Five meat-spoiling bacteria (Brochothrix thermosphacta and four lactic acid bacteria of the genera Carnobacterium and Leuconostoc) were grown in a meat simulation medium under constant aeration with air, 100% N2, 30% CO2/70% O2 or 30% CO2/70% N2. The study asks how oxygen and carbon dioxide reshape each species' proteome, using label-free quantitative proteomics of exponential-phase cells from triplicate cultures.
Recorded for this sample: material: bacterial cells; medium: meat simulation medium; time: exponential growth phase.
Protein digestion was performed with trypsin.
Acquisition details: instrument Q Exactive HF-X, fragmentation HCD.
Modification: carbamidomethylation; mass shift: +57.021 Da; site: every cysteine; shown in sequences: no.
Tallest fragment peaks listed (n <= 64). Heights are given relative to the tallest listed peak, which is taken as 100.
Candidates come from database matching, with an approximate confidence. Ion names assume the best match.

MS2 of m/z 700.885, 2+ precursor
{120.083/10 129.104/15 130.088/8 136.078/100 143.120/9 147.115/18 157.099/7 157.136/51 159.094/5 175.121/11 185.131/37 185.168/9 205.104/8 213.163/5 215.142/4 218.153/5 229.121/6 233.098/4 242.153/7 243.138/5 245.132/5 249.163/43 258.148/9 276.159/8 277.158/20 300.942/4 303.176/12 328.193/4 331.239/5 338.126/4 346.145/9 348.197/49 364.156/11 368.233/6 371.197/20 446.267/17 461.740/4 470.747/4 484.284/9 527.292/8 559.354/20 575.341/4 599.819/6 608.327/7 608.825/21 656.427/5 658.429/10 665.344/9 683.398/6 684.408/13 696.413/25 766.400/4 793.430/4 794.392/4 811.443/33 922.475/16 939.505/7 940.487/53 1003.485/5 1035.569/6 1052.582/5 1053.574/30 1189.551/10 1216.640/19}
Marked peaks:
- 147.12: y1
- 276.16: y2
- 446.27: y4
- 559.35: y5
- 696.41: y6
- 811.44: y7
- 940.49: y8
- 470.75: y8++
- 1053.57: y9
- 527.29: y9++
- 1216.64: y10
- 608.83: y10++
- 185.13: b2
- 348.20: b3
- 129.10: y1-H2O
- 130.09: y1-NH3
- 258.15: y2-H2O
- 793.43: y7-H2O
- 922.48: y8-H2O
- 461.74: y8-H2O++
- 1035.57: y9-H2O
- 599.82: y10-H2O++
- 157.14: a2
- 215.14: IE-CO internal
- 243.14: IE internal
- 249.16: LY-CO internal
- 277.16: LY internal
- 136.08: imm(Y)
Possible peptides:
1. ALYIEN(deam)HLGIEK [almost certain]
Molecular formula: C64H101N15O20; Theoretical neutral mass: 1399.7347 Da; Explained intensity: 71%; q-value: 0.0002; Order not fixed by the main ion series: A1-L2, G9-I10